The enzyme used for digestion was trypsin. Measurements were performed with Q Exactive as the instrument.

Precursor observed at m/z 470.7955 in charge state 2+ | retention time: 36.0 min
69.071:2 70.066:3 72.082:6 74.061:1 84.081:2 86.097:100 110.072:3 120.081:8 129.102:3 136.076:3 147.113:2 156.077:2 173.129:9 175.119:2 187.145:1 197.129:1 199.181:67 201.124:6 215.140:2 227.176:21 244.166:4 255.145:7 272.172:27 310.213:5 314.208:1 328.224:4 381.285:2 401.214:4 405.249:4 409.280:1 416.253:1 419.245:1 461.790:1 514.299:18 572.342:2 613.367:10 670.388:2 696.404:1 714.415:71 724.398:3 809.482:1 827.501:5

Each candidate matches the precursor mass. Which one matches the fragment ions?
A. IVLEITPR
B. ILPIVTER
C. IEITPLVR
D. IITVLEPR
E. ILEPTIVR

D fits best.

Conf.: 99%
Ions assigned: 70.07: P immonium | 72.08: V immonium | 74.06: T immonium | 86.10: L/I immonium | 173.13: int(TV-CO) | 175.12: y1 | 187.15: int(IT-CO) | 197.13: int(IT-H2O) | 199.18: a2 | 201.12: int(TV) | 215.14: int(IT) | 227.18: b2 | 255.15: y2-NH3 | 272.17: y2 | 310.21: b3-H2O | 314.21: int(ITV) | 328.22: b3 | 401.21: y3 | 405.25: y7-H2O 2+ | 409.28: b4-H2O | 461.79: parent-H2O 2+ | 514.30: y4 | 613.37: y5 | 696.40: y6-H2O | 714.42: y6 | 809.48: y7-H2O | 827.50: y7